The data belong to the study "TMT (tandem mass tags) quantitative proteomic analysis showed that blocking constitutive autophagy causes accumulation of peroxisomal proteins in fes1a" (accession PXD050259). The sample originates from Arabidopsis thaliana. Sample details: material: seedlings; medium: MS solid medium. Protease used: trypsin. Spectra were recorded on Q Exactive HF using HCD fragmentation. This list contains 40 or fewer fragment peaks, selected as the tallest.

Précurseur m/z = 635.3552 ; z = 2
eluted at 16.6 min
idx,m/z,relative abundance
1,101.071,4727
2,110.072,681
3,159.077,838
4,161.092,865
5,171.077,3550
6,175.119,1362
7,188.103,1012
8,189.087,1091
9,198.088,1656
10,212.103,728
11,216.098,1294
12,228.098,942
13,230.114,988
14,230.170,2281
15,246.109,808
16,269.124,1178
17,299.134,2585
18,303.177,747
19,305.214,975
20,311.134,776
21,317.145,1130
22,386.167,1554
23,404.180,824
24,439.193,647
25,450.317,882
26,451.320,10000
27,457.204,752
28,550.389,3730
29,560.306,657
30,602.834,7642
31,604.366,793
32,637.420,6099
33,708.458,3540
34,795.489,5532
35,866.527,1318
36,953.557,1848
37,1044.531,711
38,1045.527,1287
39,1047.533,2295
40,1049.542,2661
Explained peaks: [(451.320, "y1"), (550.389, "y2"), (637.420, "y3"), (708.458, "y4"), (795.489, "y5"), (866.527, "y6"), (953.557, "y7"), (189.087, "b2"), (317.145, "b3"), (404.180, "b4"), (171.077, "b2-H2O"), (299.134, "b3-H2O"), (386.167, "b4-H2O"), (457.204, "b5-H2O"), (161.092, "a2"), (159.077, "internal-SA"), (188.103, "internal-QS-CO"), (198.088, "internal-QS-H2O"), (212.103, "internal-TQ-H2O"), (216.098, "internal-QS"), (228.098, "internal-SAS-H2O"), (230.114, "internal-TQ"), (246.109, "internal-SAS"), (101.071, "Q immonium"), (305.214, "cleaved tag")]
Candidate peptides:
1. STQSASASVK[TMTpro], probability 0.99
Formula: C46[13C]7H93N13[15N]2O20 | Error: +4.8 ppm | Cleavages seen: 8 of 9 | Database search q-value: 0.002 | Precursor neutral mass: 1268.696 Da | Residues whose order the peaks leave open: S1-T2